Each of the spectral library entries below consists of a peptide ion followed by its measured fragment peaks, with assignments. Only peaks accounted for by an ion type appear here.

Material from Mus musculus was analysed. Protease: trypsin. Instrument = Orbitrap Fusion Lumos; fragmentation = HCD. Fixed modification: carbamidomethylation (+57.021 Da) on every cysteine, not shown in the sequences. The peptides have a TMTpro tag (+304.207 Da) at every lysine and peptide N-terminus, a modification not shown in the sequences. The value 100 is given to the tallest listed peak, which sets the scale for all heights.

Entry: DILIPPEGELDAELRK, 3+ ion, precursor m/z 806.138
305.216 7 tag ion
360.756 7 y3^2
420.242 36 b1
451.320 19 y1
460.796 15 y5^2
533.325 32 b2
618.417 6 a3
646.410 82 b3
667.883 8 y9^2
720.504 6 y3
731.497 8 a4
732.410 6 y10^2
759.494 66 b4
780.931 27 y11^2
820.450 6 y12-H2O^2
820.946 13 y12-NH3^2
829.458 100 y12^2
886.001 9 y13^2
920.583 15 y5
1334.758 7 y9
1560.852 11 y11
1639.893 5 y12-H2O
1657.910 60 y12
Est. probability: 99%

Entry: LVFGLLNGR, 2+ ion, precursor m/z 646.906
120.081 75 F immonium
158.093 22 y1-NH3
175.119 53 y1
232.141 18 y2
305.215 63 tag ion
329.157 38 y3-NH3
390.304 43 a1
418.299 100 b1
517.367 68 b2
629.375 30 y6
664.437 29 b3
721.458 95 b4
776.443 63 y7
806.547 18 a5
834.543 75 b5
875.510 86 y8
947.628 17 b6
Est. probability: 99%

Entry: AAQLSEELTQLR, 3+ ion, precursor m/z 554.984
101.071 9 Q immonium
175.119 19 y1
288.203 11 y2
376.251 32 b1
416.262 11 y3
447.289 66 b2
517.310 37 y4
575.348 100 b3
630.393 32 y5
688.432 17 b4
757.454 9 b5-H2O
759.437 31 y6
888.479 21 y7
975.511 26 y8
Est. probability: 99%

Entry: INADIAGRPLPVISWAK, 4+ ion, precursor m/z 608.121
159.092 72 W immonium
246.124 13 internal SW-CO
274.119 11 internal SW
305.215 8 tag ion
346.209 9 y3-NH3^2
418.299 9 b1
451.320 78 y1
522.358 92 y2
532.342 7 b2
558.329 10 b8^2
649.401 8 y9-NH3^2
663.397 51 b10^2
708.437 17 y3
711.924 9 b11^2
718.407 26 b4
761.458 100 b12^2
795.470 19 y4
818.001 28 b13^2
847.521 8 y13-H2O^2
852.512 44 b14-H2O^2
861.517 36 b14^2
Est. probability: 99%

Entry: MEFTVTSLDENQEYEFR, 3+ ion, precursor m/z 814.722
120.081 44 F immonium
136.076 14 Y immonium
173.129 27 internal TV-CO
175.119 39 y1
183.113 13 internal TV-H2O
201.124 21 internal TV
305.215 19 tag ion
322.188 70 y2
436.256 49 b1
451.230 21 y3
565.298 88 b2
614.294 44 y4
684.373 14 a3
712.367 94 b3
743.335 31 y5
795.404 100 b4-H2O
854.376 14 y6-NH3
871.396 21 y6
894.473 20 b5-H2O
912.483 39 b5
985.440 41 y7
995.521 13 b6-H2O
1013.528 14 b6
1082.552 18 b7-H2O
1096.471 15 y8-H2O
1097.466 15 y8-H2O M+1
1114.481 35 y8
1212.490 14 y9-NH3
1229.507 60 y9
1429.620 17 y11
Est. probability: 99%

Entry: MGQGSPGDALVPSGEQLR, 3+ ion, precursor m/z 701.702
175.119 5 y1
270.109 27 internal PGD
305.215 3 tag ion
341.146 16 internal PGDA
393.709 9 y7^2
416.263 4 y3
436.255 8 b1
454.231 4 internal PGDAL
493.278 3 b2
602.327 4 y5
621.336 12 b3
678.358 12 b4
689.359 11 y6
737.395 6 a5
747.380 14 b5-H2O
748.369 3 b5-NH3
765.390 45 b5
768.400 3 y7-H2O
769.388 4 y7-NH3
786.412 100 y7
885.480 17 y8
998.564 6 y9
1034.492 8 b8
1069.602 3 y10
1105.529 16 b9
1218.614 6 b10
Est. probability: 99%